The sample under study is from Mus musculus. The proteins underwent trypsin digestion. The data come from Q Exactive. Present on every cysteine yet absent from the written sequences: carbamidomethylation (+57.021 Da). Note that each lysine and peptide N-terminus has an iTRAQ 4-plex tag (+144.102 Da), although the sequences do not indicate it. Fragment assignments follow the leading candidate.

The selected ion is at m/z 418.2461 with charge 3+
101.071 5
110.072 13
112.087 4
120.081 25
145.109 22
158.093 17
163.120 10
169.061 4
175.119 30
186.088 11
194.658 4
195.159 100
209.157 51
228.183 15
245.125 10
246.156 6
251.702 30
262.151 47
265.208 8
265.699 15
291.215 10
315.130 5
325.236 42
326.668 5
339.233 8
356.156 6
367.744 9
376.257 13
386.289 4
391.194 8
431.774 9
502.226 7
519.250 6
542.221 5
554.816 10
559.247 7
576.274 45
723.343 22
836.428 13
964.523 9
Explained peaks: {"y_1 +R": 175.119, "y_2 +S": 262.151, "y_3 +E": 391.194, "y_4 +Q": 519.250, "y_5 +G": 576.274, "y_6 +F": 723.343, "y_7 +L": 836.428, "b_1^2 +K": 209.157, "b_2^2 +L": 265.699, "b_3^2 +F": 339.233, "b_4^2 +G": 367.744, "b_5^2 +Q": 431.774, "y_1-NH3": 158.093, "y_2-NH3": 245.125, "y_4-NH3": 502.226, "y_5-NH3": 559.247, "int GQ": 186.088, "int GQE": 315.130, "imm Q": 101.071, "imm R-NH3": 112.087, "imm F": 120.081, "whole tag": 145.109}
Candidates:
  KLFGQESR	0.99
PTMs: only the fixed ones | Chemical formula: C50[13C]6H93N15[15N]2O15 | Share of listed intensity explained: 56% | Bond coverage: 7 of 7 | Measured neutral mass: 1251.716 Da | Stretches of unproven order: none